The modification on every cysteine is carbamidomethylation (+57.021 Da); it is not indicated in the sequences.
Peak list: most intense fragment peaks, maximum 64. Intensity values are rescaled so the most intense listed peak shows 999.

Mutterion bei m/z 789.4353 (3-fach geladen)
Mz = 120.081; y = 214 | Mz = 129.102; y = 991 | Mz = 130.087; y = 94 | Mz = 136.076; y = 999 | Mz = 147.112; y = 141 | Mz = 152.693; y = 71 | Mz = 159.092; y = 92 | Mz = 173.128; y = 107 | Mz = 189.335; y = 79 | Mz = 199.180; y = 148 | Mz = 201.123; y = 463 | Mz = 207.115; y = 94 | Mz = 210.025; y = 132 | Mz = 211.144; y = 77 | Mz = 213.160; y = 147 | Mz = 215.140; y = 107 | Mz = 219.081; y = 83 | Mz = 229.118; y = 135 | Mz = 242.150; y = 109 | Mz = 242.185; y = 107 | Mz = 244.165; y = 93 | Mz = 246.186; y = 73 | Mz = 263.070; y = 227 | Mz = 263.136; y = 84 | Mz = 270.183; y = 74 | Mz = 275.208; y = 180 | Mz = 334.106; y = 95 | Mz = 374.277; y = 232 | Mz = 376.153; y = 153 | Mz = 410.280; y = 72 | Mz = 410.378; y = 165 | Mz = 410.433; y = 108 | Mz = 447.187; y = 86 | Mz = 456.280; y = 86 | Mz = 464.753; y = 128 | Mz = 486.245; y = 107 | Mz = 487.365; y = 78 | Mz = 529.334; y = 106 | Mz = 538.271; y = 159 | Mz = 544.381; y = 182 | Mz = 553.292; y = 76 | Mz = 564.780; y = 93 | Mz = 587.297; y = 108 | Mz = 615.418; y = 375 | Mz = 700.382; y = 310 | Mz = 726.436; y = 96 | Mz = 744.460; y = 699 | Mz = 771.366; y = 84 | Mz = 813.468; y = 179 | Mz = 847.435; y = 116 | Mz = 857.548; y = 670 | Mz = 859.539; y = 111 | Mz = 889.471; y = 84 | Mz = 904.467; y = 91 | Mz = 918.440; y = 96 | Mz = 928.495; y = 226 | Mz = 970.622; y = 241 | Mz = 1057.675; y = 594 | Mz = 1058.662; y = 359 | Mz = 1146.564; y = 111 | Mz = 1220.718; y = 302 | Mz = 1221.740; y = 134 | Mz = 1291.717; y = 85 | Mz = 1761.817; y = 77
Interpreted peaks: y1 = 147.112, y2 = 275.208, y3 = 374.277, y4 = 487.365, y5 = 544.381, y6 = 615.418, y7 = 744.460, y8 = 857.548, y9 = 970.622, y10 = 1057.675, y10(2+) = 529.334, y11 = 1220.718, b2 = 229.118, b5 = 587.297, b6 = 700.382, b7 = 813.468, b8 = 928.495, b8(2+) = 464.753, b9(2+) = 538.271, b10 = 1146.564, y1-18 = 129.102, y1-17 = 130.087, y7-18 = 726.436, b10-18(2+) = 564.780, a2 = 201.123, internal IV = 213.160, internal TI = 215.140, internal M[Oxidation]A = 219.081, internal AGI = 242.150, internal LK = 242.185, internal DM[Oxidation] = 263.070, internal GIV = 270.183, internal DM[Oxidation]A = 334.106, internal LDM[Oxidation] = 376.153, imm. Y = 136.076
Best hit: DLKETILDM[Oxidation]AYSLIEAGIVKK (0.99)
Mods: oxidation on M9 | Formula: C106H180N24O34S | Calculated mass: 2365.2815 Da | Precursor mass error: +1.1 ppm | Cleavages seen: 17 of 20 | Residues the ladder does not order: D1-L2, K3-T5

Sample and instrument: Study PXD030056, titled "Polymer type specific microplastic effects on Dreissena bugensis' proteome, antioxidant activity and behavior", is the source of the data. The origin of the sample is Dreissena rostriformis bugensis. Quagga mussels (Dreissena bugensis) were exposed for nine days to microplastic particles of polyamide, polyethylene terephthalate, polystyrene or polylactic acid, or to ground mussel shell as a natural particle control. Behaviour, antioxidant enzyme activity and the digestive gland proteome were compared between exposure groups. Conditions of this sample: material: digestive gland. Enzyme: trypsin. The data come from Q Exactive HF-X.